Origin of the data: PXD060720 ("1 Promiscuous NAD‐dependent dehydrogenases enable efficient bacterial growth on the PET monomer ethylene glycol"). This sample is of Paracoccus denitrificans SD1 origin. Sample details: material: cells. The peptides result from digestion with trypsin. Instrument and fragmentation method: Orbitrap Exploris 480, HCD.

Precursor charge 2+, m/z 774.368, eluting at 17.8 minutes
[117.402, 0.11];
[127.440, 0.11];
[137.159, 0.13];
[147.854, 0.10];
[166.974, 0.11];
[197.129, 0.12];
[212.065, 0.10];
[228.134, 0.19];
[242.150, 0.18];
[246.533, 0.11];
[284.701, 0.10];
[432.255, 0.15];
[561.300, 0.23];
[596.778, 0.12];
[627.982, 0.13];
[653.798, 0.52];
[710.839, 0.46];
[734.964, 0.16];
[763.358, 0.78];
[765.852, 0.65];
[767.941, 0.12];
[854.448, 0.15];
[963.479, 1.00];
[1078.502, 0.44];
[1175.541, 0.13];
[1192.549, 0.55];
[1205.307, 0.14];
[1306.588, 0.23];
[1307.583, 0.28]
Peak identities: 228.13: int(LN) | 242.15: b_3 | 432.26: y_3 | 561.30: y_4 | 596.78: y_10(2+) | 653.80: y_11(2+) | 763.36: y_6 | 765.85: p-NH3(2+) | 963.48: y_8 | 1078.50: y_9 | 1192.55: y_10 | 1306.59: y_11 | 1307.58: y_11 M+1
Call: GALNNDSISDEERK (99%)
Elemental formula: C61H102N20O27
Matched intensity: 70%
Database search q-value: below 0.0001
Protein match: Carboxyl-terminal protease (Pden_2508, A1B501)
Position in protein: 396-409
Protein's organism: Paracoccus denitrificans
Neutral mass: 1546.721 Da
Order not shown by the fragments: G1-L3, S7-I8, S9-D10, E12-K14